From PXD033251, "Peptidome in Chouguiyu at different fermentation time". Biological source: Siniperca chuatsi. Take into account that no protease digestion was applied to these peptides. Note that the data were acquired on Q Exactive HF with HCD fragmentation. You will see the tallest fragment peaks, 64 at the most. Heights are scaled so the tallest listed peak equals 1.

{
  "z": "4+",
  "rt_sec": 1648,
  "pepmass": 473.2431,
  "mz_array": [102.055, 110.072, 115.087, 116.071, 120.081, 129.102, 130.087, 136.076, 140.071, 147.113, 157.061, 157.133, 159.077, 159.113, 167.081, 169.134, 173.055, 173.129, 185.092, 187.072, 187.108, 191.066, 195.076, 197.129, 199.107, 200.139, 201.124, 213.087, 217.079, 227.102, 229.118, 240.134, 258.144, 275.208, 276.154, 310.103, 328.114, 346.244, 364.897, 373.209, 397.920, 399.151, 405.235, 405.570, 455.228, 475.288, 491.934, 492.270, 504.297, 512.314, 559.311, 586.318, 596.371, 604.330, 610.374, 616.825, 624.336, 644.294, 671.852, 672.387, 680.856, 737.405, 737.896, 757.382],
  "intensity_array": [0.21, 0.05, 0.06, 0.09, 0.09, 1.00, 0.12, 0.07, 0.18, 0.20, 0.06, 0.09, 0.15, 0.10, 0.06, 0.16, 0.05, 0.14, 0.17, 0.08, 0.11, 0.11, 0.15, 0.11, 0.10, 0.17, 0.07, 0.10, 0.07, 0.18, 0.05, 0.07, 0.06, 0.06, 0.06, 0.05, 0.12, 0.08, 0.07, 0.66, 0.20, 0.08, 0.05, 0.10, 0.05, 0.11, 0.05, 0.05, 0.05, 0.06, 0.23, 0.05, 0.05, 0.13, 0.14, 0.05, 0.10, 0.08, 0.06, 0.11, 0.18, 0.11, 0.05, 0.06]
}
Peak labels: 147.11 y1 +K, 275.21 y2 +K, 346.24 y3 +A, 475.29 y4 +E, 604.33 y5 +E, 616.83 y10^2+, 680.86 y11^2+ +Q, 737.41 y12^2+ +I, 491.93 y12^3+, 129.10 y1-H2O, 130.09 y1-NH3, 586.32 y5-H2O, 671.85 y11-H2O^2+, 213.09 b2-H2O, 328.11 b3-H2O, 399.15 b4-H2O, 102.06 a1, 492.27 y12^3+ 13C
Candidate: ETDAIQRTEELEEAKK
Estimated confidence: 99%
Chemical formula: C78H132N22O32; Monoisotopic mass: 1888.9378 Da; Error: +2.9 ppm; Matched intensity: 35%; Bond coverage: 8 of 15; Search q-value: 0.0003; Neutral mass: 1888.943 Da